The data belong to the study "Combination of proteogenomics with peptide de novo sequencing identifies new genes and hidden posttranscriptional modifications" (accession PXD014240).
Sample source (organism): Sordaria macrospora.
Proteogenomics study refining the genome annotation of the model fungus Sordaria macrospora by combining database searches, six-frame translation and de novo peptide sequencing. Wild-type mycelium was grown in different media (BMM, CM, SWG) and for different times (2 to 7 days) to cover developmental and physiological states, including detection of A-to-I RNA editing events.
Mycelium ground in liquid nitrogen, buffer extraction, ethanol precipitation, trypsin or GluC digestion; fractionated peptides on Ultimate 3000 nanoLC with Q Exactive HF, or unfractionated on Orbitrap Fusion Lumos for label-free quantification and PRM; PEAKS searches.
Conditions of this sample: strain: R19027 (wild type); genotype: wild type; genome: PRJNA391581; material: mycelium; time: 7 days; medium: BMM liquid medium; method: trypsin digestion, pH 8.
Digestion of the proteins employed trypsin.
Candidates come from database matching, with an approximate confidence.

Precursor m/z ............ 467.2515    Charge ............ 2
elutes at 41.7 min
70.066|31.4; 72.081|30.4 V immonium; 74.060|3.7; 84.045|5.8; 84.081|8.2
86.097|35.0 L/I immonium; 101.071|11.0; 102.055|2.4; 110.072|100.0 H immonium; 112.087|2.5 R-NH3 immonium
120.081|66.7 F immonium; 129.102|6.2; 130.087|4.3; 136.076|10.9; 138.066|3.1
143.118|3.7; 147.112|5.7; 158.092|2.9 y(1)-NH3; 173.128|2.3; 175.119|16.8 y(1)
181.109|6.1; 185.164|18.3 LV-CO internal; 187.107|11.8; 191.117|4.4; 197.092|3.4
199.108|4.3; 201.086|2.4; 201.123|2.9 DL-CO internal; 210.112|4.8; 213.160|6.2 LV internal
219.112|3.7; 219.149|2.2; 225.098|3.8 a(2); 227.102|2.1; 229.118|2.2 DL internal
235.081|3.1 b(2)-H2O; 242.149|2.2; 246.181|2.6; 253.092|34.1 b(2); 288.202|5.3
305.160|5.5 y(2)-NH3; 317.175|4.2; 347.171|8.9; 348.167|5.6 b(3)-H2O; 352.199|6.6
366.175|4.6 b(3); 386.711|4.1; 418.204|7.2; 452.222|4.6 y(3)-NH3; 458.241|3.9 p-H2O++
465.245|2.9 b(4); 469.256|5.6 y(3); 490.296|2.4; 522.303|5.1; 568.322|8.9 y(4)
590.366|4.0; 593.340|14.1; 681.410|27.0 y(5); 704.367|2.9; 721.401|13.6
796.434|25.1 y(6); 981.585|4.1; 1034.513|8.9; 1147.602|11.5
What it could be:
* HDLVFFR	firm, 99%
Elemental formula: C45H64N12O10; Theoretical neutral mass: 932.4868 Da; Error: +1.7 ppm; Backbone bonds with an ion: 5 of 6; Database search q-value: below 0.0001; Precursor neutral mass: 932.488 Da; Order taken from the database: none